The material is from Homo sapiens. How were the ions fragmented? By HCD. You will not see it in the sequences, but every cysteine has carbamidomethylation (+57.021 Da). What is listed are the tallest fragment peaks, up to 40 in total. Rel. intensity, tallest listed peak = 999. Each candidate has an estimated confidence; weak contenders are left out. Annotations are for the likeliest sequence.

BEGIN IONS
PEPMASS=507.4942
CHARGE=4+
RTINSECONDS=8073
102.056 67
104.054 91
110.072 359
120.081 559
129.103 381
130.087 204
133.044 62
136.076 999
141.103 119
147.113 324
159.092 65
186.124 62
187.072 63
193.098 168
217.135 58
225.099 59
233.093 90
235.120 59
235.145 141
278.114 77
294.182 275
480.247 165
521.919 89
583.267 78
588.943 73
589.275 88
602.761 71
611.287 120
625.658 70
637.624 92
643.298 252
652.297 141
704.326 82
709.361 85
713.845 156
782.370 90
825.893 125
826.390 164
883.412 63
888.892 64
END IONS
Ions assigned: 102.056 imm E, 104.054 imm M, 110.072 imm H, 120.081 imm F, 129.103 y1-H2O, 130.087 y1-NH3, 133.044 imm C(cam), 136.076 imm Y, 147.113 y1, 187.072 internal AD, 225.099 internal SH, 235.145 a2, 278.114 internal YN, 294.182 y2, 480.247 y4, 521.919 y13^3, 583.267 b5-H2O, 588.943 y15^3, 589.275 y15^3 isotope, 611.287 y5, 643.298 y16^3, 652.297 b11^2, 713.845 y12^2, 782.370 y13^2, 825.893 y14^2, 826.390 y14^2 isotope
Candidates, best first:
#1 VYNSHSLRADCLMGEFK (very high, 99%)
Chemical formula: C87H135N25O27S2 | Explained intensity: 82% | Backbone bonds with an ion: 10 of 16 | Species: Homo sapiens | Observed mass: 2025.948 Da